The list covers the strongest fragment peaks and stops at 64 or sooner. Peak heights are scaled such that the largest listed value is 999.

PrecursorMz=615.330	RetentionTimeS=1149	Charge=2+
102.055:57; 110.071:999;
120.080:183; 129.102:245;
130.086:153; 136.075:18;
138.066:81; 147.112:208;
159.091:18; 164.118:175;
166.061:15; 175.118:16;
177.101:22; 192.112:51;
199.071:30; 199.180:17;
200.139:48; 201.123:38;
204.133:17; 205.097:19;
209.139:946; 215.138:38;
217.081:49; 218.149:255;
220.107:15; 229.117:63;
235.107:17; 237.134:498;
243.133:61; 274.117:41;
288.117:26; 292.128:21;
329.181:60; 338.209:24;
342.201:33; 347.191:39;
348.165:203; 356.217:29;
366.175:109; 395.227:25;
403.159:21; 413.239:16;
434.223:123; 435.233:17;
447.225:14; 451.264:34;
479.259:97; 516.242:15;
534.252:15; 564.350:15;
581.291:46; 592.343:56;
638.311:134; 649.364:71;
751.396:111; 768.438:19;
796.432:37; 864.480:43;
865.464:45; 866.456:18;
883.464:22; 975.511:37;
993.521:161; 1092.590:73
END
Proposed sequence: HVEILGFSEAK, probability 0.99
Calculated mass: 1228.6452 Da
Share of listed intensity explained: 90%
Cleavages seen: 10 of 10
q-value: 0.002
Protein: NACHT, LRR and PYD domains-containing protein 3 (Nlrp3, Q8R4B8)
Protein positions: 363-373
Measured neutral mass: 1228.645 Da
Residues the ladder does not order: none
Peak assignments: 147.112 (y1); 218.149 (y2); 347.191 (y3); 434.223 (y4); 581.291 (y5); 638.311 (y6); 751.396 (y7); 864.480 (y8); 993.521 (y9); 1092.590 (y10); 237.134 (b2); 366.175 (b3); 479.259 (b4); 592.343 (b5); 649.364 (b6); 796.432 (b7); 883.464 (b8); 129.102 (y1-H2O); 130.086 (y1-NH3); 200.139 (y2-H2O); 201.123 (y2-NH3); 329.181 (y3-H2O); 975.511 (y9-H2O); 348.165 (b3-H2O); 209.139 (a2); 451.264 (a4); 564.350 (a5); 768.438 (a7); 177.101 (int GF-CO); 199.071 (int SE-H2O); 205.097 (int GF); 215.138 (int EI-CO); 217.081 (int SE); 229.117 (int VE); 235.107 (int FS); 243.133 (int EI); 274.117 (int GFS-H2O); 288.117 (int SEA); 292.128 (int GFS); 338.209 (int EIL-H2O); 342.201 (int VEI); 356.217 (int EIL); 413.239 (int EILG); 102.055 (imm E); 110.071 (imm H); 120.080 (imm F)

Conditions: organism=Mus musculus. Proteins were digested with trypsin. Fragment spectra were generated by HCD and measured on Q Exactive HF.